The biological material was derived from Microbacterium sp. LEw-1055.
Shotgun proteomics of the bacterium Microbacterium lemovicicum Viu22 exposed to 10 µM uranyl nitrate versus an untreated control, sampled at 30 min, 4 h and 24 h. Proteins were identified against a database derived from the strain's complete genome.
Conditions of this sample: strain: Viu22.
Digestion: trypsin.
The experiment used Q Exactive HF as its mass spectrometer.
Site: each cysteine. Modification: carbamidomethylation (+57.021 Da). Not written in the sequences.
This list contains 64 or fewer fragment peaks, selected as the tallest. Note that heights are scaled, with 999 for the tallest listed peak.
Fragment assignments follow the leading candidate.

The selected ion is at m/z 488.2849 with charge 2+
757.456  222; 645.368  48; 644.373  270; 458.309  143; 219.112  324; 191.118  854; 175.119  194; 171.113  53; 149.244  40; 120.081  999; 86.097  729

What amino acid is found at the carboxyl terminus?
Arginine, i.e. R.

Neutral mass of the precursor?
Subtract 1.00728 from the m/z and multiply the result by 2: 974.555 Da.

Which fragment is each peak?
175.119  y1
458.309  y4
644.373  y6
757.456  y7
219.112  b2
191.118  a2
171.113  int. LG
86.097  Imm-L/I
120.081  Imm-F

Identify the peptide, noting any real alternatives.
AFLGELGIR, 99%

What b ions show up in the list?
b2.

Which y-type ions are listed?
y1, y4, y6 and y7.

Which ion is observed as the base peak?
m/z 120.081 is due to Imm-F, that is, the immonium ion of phenylalanine.

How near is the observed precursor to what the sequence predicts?
The expected m/z is 488.2847, making the error +0.3 ppm.